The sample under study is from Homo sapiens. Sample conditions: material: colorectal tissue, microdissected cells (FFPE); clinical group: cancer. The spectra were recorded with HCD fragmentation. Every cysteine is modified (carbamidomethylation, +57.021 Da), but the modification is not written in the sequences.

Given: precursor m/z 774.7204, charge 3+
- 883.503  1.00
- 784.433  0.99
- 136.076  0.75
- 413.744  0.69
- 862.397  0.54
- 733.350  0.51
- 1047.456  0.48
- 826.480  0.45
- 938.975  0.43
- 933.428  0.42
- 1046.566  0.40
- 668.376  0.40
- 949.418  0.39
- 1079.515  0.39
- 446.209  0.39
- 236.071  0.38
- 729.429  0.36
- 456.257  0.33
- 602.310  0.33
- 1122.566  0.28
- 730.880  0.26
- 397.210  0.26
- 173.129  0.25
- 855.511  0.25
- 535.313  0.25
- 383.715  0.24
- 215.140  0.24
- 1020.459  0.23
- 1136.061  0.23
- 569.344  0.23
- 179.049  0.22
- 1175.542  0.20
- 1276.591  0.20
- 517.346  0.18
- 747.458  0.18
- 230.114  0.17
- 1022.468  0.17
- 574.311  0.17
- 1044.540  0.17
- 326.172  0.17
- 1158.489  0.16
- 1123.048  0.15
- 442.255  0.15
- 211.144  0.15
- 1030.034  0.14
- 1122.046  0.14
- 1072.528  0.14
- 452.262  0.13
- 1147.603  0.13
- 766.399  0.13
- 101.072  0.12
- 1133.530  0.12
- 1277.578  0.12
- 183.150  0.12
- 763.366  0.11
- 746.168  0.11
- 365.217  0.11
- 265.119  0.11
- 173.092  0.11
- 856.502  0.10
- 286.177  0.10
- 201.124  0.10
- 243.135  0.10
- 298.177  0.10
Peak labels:
883.503 b(8)+
784.433 b(7)+
136.076 imm(Y)
862.397 y(7)+
733.350 y(6)+
938.975 b(16)++
933.428 y(8)+
1046.566 b(9)+
446.209 y(4)+
236.071 y(2)+
456.257 b(4)+
602.310 y(5)+
730.880 b(13)++
173.129 internal IS-CO
855.511 a(8)+
383.715 b(7)-H2O++
569.344 b(5)+
179.049 y(1)+
1175.542 y(10)+
1276.591 y(11)+
230.114 internal TQ
574.311 b(10)++
442.255 b(8)++
211.144 internal PL
1147.603 b(10)+
101.072 imm(Q)
183.150 internal PL-CO
265.119 internal YT
201.124 internal IS
Plausible peptides:
#1 RIADISQVYTQNAEMRPLGC, 99%
Formula: C97H160N30O32S2 | Theoretical neutral mass: 2321.1256 Da | Bonds covered: 13 of 19 | Protein's organism: Homo sapiens | Residues the ladder does not order: R1-D4, S6-Q7, Q11-N12, P17-L18